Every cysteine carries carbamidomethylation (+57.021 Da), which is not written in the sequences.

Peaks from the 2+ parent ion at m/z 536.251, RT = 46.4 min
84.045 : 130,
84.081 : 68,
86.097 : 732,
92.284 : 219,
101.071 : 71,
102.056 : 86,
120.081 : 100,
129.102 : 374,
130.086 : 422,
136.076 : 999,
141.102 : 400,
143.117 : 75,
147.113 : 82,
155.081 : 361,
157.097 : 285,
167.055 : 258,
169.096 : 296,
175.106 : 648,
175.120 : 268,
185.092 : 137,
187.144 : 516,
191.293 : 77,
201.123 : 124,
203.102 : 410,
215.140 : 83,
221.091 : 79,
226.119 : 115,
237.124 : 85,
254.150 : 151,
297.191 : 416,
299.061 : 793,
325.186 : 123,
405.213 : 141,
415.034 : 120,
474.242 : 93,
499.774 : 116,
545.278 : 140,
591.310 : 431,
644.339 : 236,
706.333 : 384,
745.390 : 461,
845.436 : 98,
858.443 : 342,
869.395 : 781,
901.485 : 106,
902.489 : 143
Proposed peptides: {"TTYDSVTER": 0.99}
PTMs: none; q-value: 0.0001
Peak identities: 136.076 (Y immonium); 869.395 (y7); 175.106 (a2); 591.310 (y5); 203.102 (b2); 706.333 (y6); 175.120 (y1); 405.213 (y3); 185.092 (b2-18); 84.045 (E-18 immonium); 102.056 (E immonium)

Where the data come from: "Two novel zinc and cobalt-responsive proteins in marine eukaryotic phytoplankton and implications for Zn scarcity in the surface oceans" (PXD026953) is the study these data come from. Sample conditions: organism: Thalassiosira pseudonana; strain: CCMP1335; material: whole cells; treatment: zinc added (no cobalt); time: log phase; medium: EDTA-buffered trace metal seawater medium. Digested with trypsin. Mass spectrometer: Q Exactive.